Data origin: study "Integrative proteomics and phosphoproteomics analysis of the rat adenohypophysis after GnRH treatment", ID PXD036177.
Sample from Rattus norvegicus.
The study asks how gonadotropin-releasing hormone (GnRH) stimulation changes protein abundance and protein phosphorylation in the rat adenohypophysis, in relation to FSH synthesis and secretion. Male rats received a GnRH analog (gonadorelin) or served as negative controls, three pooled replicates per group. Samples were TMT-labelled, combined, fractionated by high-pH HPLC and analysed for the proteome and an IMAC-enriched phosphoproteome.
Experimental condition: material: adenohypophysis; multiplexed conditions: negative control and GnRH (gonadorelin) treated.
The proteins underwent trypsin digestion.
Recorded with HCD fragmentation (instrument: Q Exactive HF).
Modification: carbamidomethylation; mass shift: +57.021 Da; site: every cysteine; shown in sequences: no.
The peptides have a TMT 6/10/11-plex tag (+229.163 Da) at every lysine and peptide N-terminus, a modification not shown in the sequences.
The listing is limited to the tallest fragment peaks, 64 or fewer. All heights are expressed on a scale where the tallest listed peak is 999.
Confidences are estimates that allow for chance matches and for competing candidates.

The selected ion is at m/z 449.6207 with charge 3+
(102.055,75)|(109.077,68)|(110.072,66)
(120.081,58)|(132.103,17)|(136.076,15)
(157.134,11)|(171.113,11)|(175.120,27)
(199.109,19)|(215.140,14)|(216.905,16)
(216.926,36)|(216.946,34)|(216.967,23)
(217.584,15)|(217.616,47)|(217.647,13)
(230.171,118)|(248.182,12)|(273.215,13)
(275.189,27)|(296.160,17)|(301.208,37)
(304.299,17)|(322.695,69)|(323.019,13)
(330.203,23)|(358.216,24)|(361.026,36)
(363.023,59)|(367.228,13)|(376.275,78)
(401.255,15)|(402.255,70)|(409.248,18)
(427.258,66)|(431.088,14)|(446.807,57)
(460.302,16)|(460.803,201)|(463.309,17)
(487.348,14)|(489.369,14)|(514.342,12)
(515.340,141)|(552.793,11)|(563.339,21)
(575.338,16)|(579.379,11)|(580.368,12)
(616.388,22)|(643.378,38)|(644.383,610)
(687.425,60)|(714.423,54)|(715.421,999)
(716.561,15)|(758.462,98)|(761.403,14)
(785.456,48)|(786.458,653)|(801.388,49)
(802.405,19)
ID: YGLKPPTL, fairly confident
Modifications: only the fixed ones
Monoisotopic mass: 1345.8375 Da
Matched intensity: 11%
Bonds covered: 4 of 7
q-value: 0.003
Observed mass: 1345.840 Da
Residues the ladder does not order: Y1-L3, P6-T7
Explained peaks: 132.103: y(1), 136.076: Imm-Y, 215.140: y(2)-H2O, 230.171: cleaved tag, 330.203: y(3), 409.248: y(4)-H2O, 427.258: y(4), 460.803: b(4)++, 563.339: b(3)